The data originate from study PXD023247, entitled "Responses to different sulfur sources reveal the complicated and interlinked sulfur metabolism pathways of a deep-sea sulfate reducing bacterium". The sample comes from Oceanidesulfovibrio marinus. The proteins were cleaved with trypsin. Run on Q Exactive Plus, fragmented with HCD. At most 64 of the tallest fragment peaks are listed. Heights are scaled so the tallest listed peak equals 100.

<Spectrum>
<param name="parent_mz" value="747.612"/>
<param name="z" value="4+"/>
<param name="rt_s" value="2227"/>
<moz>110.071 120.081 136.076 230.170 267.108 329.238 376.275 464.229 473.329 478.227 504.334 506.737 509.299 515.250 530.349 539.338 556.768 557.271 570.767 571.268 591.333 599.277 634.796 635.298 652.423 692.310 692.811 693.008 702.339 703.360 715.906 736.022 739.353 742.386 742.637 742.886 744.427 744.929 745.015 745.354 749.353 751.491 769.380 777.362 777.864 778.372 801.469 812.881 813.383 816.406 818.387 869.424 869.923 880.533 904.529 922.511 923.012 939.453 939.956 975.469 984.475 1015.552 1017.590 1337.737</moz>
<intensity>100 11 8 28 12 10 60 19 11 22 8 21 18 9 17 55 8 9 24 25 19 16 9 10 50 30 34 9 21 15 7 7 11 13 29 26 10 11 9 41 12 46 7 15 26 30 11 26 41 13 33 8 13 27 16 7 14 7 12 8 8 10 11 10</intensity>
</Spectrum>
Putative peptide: (+229.16)-SAM(+15.99)ESHDLPYDINEGDGAFYGPK(+229.16)
How sure: 0.60
Not ruled out: something else (confidence 0.40)
Precursor neutral mass: 2986.419 Da
Peak assignments: 110.07 = imm H, 120.08 = imm F, 136.08 = imm Y, 230.17 = intact tag, 376.28 = y1+, 473.33 = y2+, 530.35 = y3+, 818.39 = y20+++, 984.48 = y16-NH3++